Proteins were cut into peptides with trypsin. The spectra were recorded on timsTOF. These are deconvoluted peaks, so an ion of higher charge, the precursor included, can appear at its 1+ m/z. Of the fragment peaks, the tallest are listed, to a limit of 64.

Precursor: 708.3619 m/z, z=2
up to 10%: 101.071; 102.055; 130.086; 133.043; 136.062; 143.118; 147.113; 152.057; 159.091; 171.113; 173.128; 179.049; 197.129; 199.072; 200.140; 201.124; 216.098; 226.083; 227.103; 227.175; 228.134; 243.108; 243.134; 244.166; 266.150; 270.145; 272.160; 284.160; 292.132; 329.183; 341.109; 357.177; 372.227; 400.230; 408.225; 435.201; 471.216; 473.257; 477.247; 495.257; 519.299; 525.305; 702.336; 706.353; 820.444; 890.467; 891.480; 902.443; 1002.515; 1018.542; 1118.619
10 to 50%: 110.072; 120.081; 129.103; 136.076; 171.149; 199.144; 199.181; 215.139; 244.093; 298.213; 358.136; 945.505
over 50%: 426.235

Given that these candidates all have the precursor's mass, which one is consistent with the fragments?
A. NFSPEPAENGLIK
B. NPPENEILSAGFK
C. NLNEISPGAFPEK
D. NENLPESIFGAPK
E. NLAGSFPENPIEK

Answer: D

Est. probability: 99%
Identified fragments: 102.06 Imm-E, 120.08 Imm-F, 129.10 y1-H2O, 130.09 y1-NH3, 147.11 y1, 216.10 a2, 226.08 b2-H2O, 244.09 b2, 244.17 y2, 341.11 b3-NH3, 357.18 ENL internal, 358.14 b3, 372.23 y4, 471.22 b4, 473.26 y9^2, 945.51 y9